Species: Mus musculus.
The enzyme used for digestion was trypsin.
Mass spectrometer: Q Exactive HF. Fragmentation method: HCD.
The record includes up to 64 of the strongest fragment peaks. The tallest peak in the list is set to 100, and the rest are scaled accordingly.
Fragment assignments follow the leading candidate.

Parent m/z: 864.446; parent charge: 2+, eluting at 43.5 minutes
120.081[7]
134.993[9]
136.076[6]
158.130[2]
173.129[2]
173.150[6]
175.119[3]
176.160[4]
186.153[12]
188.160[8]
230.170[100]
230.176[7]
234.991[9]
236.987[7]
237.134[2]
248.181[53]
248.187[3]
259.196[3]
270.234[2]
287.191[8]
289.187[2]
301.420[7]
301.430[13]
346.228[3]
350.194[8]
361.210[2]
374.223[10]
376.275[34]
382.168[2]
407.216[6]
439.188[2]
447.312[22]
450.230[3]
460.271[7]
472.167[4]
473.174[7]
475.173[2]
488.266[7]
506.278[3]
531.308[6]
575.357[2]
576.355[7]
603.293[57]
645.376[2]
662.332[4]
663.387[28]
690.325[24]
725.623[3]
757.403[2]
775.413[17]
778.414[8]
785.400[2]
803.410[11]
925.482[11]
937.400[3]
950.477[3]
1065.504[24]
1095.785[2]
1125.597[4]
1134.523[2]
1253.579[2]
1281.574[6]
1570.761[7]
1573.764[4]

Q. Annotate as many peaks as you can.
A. y1 (376.275), y2 (447.312), y3 (576.355), y4 (663.387), y5 (778.414), y6 (925.482), y8 (1125.597), b1 (287.191), b2 (374.223), b3 (488.266), b4 (603.293), b5 (690.325), b6 (803.410), b7 (950.477), b8 (1065.504), b10 (1281.574), y4-H2O (645.376), b6-H2O (785.400), b9-H2O (1134.523), a1 (259.196), a2 (346.228), a3 (460.271), a5 (662.332), a6 (775.413), a10 (1253.579), immonium F (120.081), tag ion (230.170)

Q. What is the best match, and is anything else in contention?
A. {"[TMT6plex]-GSNDSIFDSEAK[TMT6plex]": 0.99}

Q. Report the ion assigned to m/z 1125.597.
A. The ion at m/z 1125.597 is y8, corresponding to the last 8 residues (SIFDSEAK), charge 1+.

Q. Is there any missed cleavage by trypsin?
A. None were missed.

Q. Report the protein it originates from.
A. Cytoplasmic phosphatidylinositol transfer protein 1 (Pitpnc1, Q8K4R4), residues 118 to 129.